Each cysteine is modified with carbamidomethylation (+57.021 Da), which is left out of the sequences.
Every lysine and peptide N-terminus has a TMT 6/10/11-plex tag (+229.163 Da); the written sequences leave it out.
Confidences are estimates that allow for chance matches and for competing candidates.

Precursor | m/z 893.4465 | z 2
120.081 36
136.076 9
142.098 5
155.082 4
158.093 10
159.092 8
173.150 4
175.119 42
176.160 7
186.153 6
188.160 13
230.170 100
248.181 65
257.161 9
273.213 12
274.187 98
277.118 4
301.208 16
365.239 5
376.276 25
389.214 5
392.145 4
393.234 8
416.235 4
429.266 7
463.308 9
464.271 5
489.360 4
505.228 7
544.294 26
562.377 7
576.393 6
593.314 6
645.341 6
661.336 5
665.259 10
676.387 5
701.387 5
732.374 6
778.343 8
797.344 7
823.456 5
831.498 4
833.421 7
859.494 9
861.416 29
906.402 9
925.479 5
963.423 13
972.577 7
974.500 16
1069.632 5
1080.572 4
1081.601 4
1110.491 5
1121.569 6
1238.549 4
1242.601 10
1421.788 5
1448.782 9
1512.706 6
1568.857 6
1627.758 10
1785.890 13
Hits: {"AQDTSELFFEDVR": "high, 99%"}
Chemical formula: C76[13C]4H121N18[15N]O27; Precursor error: +0.0 ppm; Matched intensity: 58%; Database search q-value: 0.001; Measured neutral mass: 1784.878 Da; Order taken from the database: F9-E10
Explained peaks:
| m/z | ion |
|---|---|
| 230.170 | intact tag |
| 274.187 | y2 |
| 175.119 | y1 |
| 120.081 | immonium F |
| 861.416 | b6 |
| 544.294 | b3 |
| 301.208 | b1 |
| 974.500 | b7 |
| 1785.890 | prec |
| 273.213 | a1 |
| 158.093 | y1-NH3 |
| 1242.601 | y10 |
| 257.161 | y2-NH3 |
| 429.266 | b2 |
| 833.421 | a6 |
| 732.374 | b5 |
| 1121.569 | b8 |
| 645.341 | b4 |
| 1512.706 | b11 |
| 925.479 | y7 |
| 389.214 | y3 |
| 392.145 | int(FED) |
| 277.118 | int(FE) |

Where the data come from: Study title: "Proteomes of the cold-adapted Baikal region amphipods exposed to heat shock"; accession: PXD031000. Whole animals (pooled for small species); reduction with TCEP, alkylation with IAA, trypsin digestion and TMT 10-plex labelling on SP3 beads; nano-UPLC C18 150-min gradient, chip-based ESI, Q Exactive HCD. The sample: organism: Eulimnogammarus cyaneus; material: whole body; mixed conditions: heat shock (24.6 °C, 24 h), control 6 °C before and after exposition, pooled reference. The digestion used trypsin. Spectrometer: Q Exactive. Fragments with a clear isotope pattern were recalculated as singly charged ions.